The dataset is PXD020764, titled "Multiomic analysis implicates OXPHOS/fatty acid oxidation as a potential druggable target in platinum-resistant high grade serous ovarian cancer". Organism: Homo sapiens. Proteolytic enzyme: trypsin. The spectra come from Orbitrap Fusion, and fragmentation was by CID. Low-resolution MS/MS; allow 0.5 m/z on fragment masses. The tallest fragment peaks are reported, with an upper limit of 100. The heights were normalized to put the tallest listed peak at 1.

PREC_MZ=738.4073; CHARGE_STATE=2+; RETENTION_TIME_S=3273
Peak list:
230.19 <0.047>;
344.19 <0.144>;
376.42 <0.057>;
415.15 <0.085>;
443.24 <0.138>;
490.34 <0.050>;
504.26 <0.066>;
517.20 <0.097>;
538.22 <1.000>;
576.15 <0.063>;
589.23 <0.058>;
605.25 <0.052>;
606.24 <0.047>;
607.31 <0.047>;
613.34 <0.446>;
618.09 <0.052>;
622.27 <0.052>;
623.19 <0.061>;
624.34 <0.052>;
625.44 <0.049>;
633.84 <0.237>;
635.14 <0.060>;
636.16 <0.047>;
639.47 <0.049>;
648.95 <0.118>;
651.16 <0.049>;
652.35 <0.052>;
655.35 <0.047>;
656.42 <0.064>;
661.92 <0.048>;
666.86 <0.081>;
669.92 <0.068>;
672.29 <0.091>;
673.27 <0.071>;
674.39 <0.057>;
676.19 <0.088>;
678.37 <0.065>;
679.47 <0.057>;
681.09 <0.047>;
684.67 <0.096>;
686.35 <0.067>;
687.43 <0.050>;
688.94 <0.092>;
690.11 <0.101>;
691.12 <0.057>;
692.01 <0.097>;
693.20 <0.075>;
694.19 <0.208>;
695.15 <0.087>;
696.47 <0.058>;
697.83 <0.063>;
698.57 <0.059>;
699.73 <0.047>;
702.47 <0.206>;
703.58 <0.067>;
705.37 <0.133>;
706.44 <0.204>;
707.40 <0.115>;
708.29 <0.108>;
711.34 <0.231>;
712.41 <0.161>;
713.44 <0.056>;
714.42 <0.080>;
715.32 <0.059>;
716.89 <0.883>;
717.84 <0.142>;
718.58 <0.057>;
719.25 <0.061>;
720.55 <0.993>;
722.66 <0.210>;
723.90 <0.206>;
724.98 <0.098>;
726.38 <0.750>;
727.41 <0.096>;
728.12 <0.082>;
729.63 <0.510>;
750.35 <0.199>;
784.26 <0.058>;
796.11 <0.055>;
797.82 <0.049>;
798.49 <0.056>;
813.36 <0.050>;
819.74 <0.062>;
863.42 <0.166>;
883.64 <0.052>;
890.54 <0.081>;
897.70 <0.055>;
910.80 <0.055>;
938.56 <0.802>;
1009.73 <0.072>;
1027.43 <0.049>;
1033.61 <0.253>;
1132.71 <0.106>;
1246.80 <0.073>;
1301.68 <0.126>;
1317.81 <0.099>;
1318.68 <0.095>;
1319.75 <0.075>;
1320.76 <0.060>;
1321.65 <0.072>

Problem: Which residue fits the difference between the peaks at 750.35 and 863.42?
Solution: The distance between the peaks is 113.07, which fits the residue mass of leucine or isoleucine (L/I), 113.08.

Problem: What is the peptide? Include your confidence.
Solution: (tmt)-NVK(ac)LPDAYER [secure, 99%]

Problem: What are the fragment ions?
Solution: y4 (538.22); y6 (750.35); y7 (863.42); y8 (1033.61); y8^2+ (517.20); y9 (1132.71); b1 (344.19); b2 (443.24); b3 (613.34); b4 (726.38); b6 (938.56); b9 (1301.68); a2 (415.15); prec-18^2+ (729.63); b4 M+1 (727.41)

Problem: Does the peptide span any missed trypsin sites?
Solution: Missed cleavages: none.

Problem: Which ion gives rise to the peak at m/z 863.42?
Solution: The peak at m/z 863.42 is assigned to y7, which represents the last 7 residues (LPDAYER), charge 1+.

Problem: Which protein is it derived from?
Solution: Glucose-6-phosphate 1-dehydrogenase (G6PD, P11413), residues 430 to 439.

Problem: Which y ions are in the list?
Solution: y4, y6, y7, y8 and y9.